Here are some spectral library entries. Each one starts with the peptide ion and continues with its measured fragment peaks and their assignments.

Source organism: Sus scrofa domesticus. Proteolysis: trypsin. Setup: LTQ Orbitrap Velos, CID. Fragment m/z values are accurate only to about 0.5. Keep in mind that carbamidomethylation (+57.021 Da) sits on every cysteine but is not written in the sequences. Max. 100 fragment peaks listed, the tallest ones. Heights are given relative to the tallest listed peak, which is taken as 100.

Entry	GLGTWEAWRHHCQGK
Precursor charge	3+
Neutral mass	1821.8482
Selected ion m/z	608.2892
# MZ;intensity;label
199.22;2;
228.19;2;
276.23;2;
283.35;2;
311.37;2;
315.44;5;
328.49;2;
331.68;2;
383.89;2;
387.70;2;
398.84;2;
414.38;2;
462.04;5;
468.92;2;
469.97;2;
475.40;2;
479.31;2;
480.33;2;
486.04;2;
492.36;3;y4
493.21;2;
493.98;2;
498.28;2;
499.30;2;
517.39;3;
520.49;2;
526.91;9;y12-H2O+++ or y12-NH3+++
527.88;3;
532.89;10;y12+++
534.08;2;
537.13;2;
538.50;2;
545.97;25;
547.03;2;
550.33;2;
551.93;35;y13+++
552.87;4;
555.10;14;y8++
555.93;3;
560.31;2;
572.01;2;
573.28;3;
577.01;5;
578.02;5;
581.96;3;
582.99;2;
583.74;3;
585.08;2;
586.89;2;
601.31;2;
616.36;1;
629.44;3;y5
635.92;2;
645.97;4;
647.83;3;
653.26;2;
653.98;3;
655.06;21;y10++
655.84;10;
656.66;3;
666.48;3;b11++
697.84;5;
706.52;2;
716.84;2;
718.64;2;
732.40;1;
734.11;2;
739.56;5;
748.19;47;y11++
749.04;22;
750.55;3;
762.99;2;
764.15;3;
766.71;2;
767.38;4;
768.62;2;
782.04;3;
797.41;3;
798.74;17;y12++
799.53;8;
800.51;2;
809.02;5;
810.03;4;
816.52;2;
818.21;40;
818.96;16;
819.67;10;
827.22;100;y13++
828.08;60;
828.98;9;
830.35;3;
831.69;2;
840.04;2;
848.16;8;
849.02;3;
873.50;2;
933.37;2;
973.00;2;
1047.56;2;
1180.86;1;
Probability correct: 99%

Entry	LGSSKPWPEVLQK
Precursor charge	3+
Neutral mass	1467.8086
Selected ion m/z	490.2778
# MZ;intensity;label
159.02;3;
170.19;8;
171.09;12;b2
175.14;7;
176.17;3;
187.16;9;
196.16;4;
213.23;5;
216.23;4;
227.13;4;
231.33;4;
258.14;9;b3
270.42;4;
279.32;6;
284.29;4;
285.19;5;
290.40;7;
314.68;4;
315.43;5;
333.23;3;
342.33;5;
343.41;4;
344.94;5;
355.74;10;
357.43;45;y6++
364.89;5;
369.91;8;
373.29;5;
377.56;7;
387.37;6;
388.33;5;
389.31;4;
391.49;5;
392.71;4;
397.84;4;
399.70;5;
402.28;6;
411.70;4;
419.53;14;
420.23;11;
422.15;6;
427.84;9;
430.75;5;
432.34;3;
433.73;7;
435.31;4;
436.13;7;
437.42;6;
438.44;5;
446.63;10;
455.19;9;
457.45;4;
460.03;5;
464.84;5;
499.75;5;
508.51;4;
523.95;4;
530.12;9;
562.93;4;
568.33;4;
571.31;4;
583.14;4;
584.55;9;
589.97;5;
595.39;5;
596.39;4;
598.18;6;
602.63;7;
606.96;4;
611.46;5;
614.62;7;
616.45;9;y5
619.52;4;
624.04;5;
626.39;5;
628.40;7;
641.51;6;
643.43;5;
650.11;100;y11++
650.98;5;
652.67;4;
654.91;8;
655.65;4;
660.50;6;
661.67;7;
669.65;78;y12-H2O++
670.47;4;
678.38;88;y12++
679.01;30;
701.50;4;
713.64;22;y6
734.61;3;
738.53;9;b7-H2O
739.56;5;b7-H2O iso1
751.91;3;
756.63;13;b7
763.67;4;
765.57;6;
996.66;12;y8
997.67;3;y8 iso1
Probability correct: 99%